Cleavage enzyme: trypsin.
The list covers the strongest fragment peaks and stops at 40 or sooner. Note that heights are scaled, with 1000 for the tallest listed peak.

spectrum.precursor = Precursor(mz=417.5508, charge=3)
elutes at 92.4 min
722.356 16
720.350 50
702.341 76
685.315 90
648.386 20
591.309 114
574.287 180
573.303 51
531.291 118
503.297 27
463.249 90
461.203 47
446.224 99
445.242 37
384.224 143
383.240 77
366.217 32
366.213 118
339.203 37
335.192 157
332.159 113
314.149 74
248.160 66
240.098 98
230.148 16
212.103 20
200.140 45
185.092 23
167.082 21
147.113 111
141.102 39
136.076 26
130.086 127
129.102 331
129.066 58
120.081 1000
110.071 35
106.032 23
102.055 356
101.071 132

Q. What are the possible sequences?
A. KAPSFEQQSTK (confidence 99%)

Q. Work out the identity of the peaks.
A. 101.071 immonium Q; 102.055 immonium E; 120.081 immonium F; 129.102 y1-H2O; 130.086 y1-NH3; 147.113 y1; 167.082 internal PS-H2O; 185.092 internal PS; 200.140 b2; 230.148 y2-H2O; 248.160 y2; 314.149 internal PSF-H2O; 332.159 internal PSF; 335.192 y3; 366.213 b4-H2O; 384.224 b4; 445.242 y4-H2O; 446.224 y4-NH3; 461.203 internal PSFE; 463.249 y4; 503.297 a5; 531.291 b5; 573.303 y5-H2O; 574.287 y5-NH3; 591.309 y5; 702.341 y6-H2O; 720.350 y6

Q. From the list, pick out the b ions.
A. b2, b4 and b5.

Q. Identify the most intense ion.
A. Assignment for m/z 120.081: immonium F, i.e. the immonium ion of phenylalanine.